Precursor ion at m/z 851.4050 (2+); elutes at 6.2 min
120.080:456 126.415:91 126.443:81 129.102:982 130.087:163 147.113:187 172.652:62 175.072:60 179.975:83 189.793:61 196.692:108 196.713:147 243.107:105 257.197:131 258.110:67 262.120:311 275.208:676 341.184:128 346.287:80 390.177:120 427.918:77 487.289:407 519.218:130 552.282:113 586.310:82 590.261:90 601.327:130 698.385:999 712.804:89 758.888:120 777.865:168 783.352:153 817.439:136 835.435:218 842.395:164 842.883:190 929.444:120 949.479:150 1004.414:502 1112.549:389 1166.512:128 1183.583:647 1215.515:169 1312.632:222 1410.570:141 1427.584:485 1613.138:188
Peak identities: 147.113 is y1, 275.208 is y2, 487.289 is y4, 601.327 is y5, 698.385 is y6, 835.435 is y7, 949.479 is y8, 1112.549 is y9, 1183.583 is y10, 1312.632 is y11, 777.865 is y13++, 262.120 is b2, 390.177 is b3, 519.218 is b4, 590.261 is b5, 1004.414 is b8, 1215.515 is b10, 1427.584 is b12, 129.102 is y1-H2O, 130.087 is y1-NH3, 257.197 is y2-H2O, 817.439 is y7-H2O, 1410.570 is b12-NH3, 842.395 is parent-H2O++, 842.883 is parent-NH3++, 243.107 is internal NQ, 258.110 is internal QE, 341.184 is internal PDK, 120.080 is imm F
Best hit: FNQEAYNHPNPDKK
How sure: 99%
Runners-up: none close
Formula: C75H108N22O24
Calculated monoisotopic mass: 1700.7907 Da
Precursor mass error: +2.8 ppm
Share of listed intensity explained: 82%
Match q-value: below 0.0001
Source protein: Polyketide synthase protein (SMACR_07685, A0A8S8ZY07)
Position in protein: 75-88
Precursor neutral mass: 1700.795 Da
Residues whose order the peaks leave open: P11-D12

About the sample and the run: Species: Sordaria macrospora. Experimental condition: strain: R19027 (wild type); genotype: wild type; genome: PRJNA391581; material: mycelium; time: 7 days; medium: BMM liquid medium; method: trypsin digestion, pH 8. Digestion of the proteins employed trypsin.